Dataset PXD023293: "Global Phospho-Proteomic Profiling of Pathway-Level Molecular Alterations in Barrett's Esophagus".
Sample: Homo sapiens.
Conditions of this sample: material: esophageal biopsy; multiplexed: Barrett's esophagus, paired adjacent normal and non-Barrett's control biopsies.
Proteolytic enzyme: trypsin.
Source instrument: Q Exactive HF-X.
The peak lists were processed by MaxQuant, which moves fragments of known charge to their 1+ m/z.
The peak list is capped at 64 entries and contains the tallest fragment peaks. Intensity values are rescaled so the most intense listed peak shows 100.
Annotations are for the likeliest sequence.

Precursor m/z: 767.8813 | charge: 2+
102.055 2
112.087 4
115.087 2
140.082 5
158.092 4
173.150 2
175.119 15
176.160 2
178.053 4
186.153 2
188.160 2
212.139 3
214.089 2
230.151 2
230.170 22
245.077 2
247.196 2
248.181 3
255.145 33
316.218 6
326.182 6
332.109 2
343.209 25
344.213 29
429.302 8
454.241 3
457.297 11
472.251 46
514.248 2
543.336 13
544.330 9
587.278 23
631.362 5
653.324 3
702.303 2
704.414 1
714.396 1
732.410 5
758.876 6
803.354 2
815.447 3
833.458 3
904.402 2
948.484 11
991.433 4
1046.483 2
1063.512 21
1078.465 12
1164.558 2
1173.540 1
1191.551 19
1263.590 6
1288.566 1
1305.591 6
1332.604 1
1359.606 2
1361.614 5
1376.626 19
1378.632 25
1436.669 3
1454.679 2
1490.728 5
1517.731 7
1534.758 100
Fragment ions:
y1 +R	175.119
y3 +AP	343.209
y4 +E	472.251
y5 +D	587.278
y6 +D	702.303
y7 +T	803.354
y8 +T	904.402
y9 +S	991.433
y10 +S	1078.465
y11 +L	1191.551
b1 +[TMT6plex]-N	344.213
b2 +L	457.297
b3 +S	544.330
b4 +S	631.362
b5 +T	732.410
b6 +T	833.458
b7 +D	948.484
b8 +D	1063.512
b10 +EA	1263.590
y1-NH3	158.092
y2-NH3	255.145
y3-NH3	326.182
y4-H2O	454.241
y11-H2O	1173.540
b5-H2O	714.396
b6-H2O	815.447
b8-NH3	1046.483
a1	316.218
a2	429.302
a5	704.414
p-H2O++	758.876
p	1534.758
int. DE	245.077
int. TDD	332.109
immonium E	102.055
immonium R-NH3	112.087
whole tag	230.170
Ranking:
  [TMT6plex]-NLSSTTDDEAPR - confident, 99%
Modifications: a TMT 6/10/11-plex tag on the N-terminus
Molecular formula: C59[13C]4H104N17[15N]O26
Share of listed intensity explained: 78%
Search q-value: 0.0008
Taxon: Homo sapiens
Precursor neutral mass: 1533.748 Da
Residues whose order the peaks leave open: none